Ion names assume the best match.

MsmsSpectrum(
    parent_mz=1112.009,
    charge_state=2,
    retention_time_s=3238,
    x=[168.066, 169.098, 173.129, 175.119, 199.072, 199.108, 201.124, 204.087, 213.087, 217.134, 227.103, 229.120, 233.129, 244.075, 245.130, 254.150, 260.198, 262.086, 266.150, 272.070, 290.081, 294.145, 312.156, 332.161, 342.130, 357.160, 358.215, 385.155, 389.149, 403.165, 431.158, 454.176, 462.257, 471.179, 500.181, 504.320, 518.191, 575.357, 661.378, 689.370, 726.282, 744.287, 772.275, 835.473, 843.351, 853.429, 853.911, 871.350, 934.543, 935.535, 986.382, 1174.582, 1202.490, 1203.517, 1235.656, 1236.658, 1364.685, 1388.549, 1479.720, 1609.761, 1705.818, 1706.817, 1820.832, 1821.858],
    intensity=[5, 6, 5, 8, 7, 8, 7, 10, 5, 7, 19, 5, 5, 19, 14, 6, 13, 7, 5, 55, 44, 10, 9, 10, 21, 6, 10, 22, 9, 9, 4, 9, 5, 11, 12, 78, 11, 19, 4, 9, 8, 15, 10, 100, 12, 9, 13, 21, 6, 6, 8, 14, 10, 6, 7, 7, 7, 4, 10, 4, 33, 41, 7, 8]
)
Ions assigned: y7+ = 835.473, y4+ = 504.320, b2-H2O+ = 272.070, b2+ = 290.081, y15+ 13C = 1706.817, y15+ = 1705.818, b3-H2O+ = 385.155, int(DPE) = 342.130, y5+ = 575.357, int(PE) = 227.103, b6+ = 744.287, int(PF) = 245.130, y2+ = 260.198, b4-H2O+ = 500.181, b4+ = 518.191, y13+ = 1479.720, int(PYA) = 332.161, int(PFL) = 358.215, int(PYAPFL) = 689.370, b3+ = 403.165, int(C(cam)LD) = 389.149, int(PE-CO) = 199.108, b6-H2O+ = 726.282, y11+ 13C = 1236.658, y12+ = 1364.685, y16+ = 1820.832, int(PF-CO) = 217.134, int(LD-CO) = 201.124, a2+ = 262.086, y11+ = 1235.656, y8+ = 934.543, int(AP) = 169.098, int(LD) = 229.120, int(DP) = 213.087, b12+ = 1388.549, int(ED(-h2o)GF) = 431.158
Sequences that fit:
- EC(cam)LDPEDED(-h2o)GFVPYAPFLK (confidence 0.80)
Neutral mass: 2222.003 Da

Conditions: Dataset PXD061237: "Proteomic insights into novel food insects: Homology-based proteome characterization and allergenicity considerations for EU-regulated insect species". Six edible insect species were profiled by nanoflow LC-MS/MS to build homology-based protein databases and detect allergens. The design compares species rather than treatments. Recorded for this sample: material: dried whole insect powder. Protease: trypsin. Instrument used: Q Exactive HF.